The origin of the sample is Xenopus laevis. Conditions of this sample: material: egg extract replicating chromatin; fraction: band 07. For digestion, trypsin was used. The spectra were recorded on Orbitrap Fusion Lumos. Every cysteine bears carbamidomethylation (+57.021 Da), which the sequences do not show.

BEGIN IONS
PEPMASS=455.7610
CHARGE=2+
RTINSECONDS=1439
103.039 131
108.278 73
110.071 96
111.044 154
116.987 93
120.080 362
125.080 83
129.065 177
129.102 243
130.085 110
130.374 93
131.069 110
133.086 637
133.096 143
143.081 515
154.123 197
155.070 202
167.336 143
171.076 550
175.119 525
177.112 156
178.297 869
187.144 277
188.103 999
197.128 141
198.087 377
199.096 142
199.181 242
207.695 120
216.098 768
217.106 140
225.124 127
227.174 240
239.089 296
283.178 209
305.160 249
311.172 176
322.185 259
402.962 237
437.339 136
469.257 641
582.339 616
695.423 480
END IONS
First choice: NTLLFFR (prob. 50%); alternatively NTILFFR (prob. 50%)
The I/L forms fit the peaks equally well.
Precursor neutral mass: 909.507 Da
Identified fragments (top candidate): 175.119 [y1+] | 322.185 [y2+] | 469.257 [y3+] | 582.339 [y4+] | 695.423 [y5+] | 216.098 [b2+] | 305.160 [y2-NH3+] | 198.087 [b2-H2O+] | 311.172 [b3-H2O+] | 188.103 [a2+] | 199.181 [internal LL-CO] | 227.174 [internal LL] | 120.080 [immonium F]